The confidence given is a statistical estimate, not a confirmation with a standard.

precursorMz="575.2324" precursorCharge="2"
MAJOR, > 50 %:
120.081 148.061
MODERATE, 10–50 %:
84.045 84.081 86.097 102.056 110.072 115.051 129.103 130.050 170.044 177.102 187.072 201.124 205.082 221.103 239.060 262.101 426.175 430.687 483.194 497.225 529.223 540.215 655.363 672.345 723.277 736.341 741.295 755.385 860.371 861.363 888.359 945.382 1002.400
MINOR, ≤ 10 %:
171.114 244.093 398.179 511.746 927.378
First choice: SGGSHGGGSGFGGE
ID confidence: 0.99
Modifications: none
Chemical formula: C45H64N16O20
Monoisotopic mass: 1148.4483 Da
Error: +1.7 ppm
Explained intensity: 65%
Backbone bonds with an ion: 7 of 13
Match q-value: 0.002
Species: Homo sapiens
Neutral mass: 1148.450 Da
Residues whose order the peaks leave open: S1-H5, G8-G10
Peaks accounted for: y1 = 148.061, immonium F = 120.081, y2 = 205.082, b10 = 741.295, immonium E = 102.056, immonium H = 110.072, y1-18 = 130.050, immonium E-18 = 84.045, internal GG = 115.051, b11 = 888.359, b10-18 = 723.277, y2-18 = 187.072, b13 = 1002.400, y3 = 262.101, b5 = 426.175, b12 = 945.382, b7 = 540.215, b6 = 483.194, a5 = 398.179, y3-18 = 244.093, b12-18 = 927.378

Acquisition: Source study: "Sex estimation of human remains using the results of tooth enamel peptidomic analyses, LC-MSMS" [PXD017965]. The sample was taken from Homo sapiens. Sample details: material: tooth enamel (archaeological remains). Digestion protocol: none (no protease). Instrument for these spectra: Q Exactive.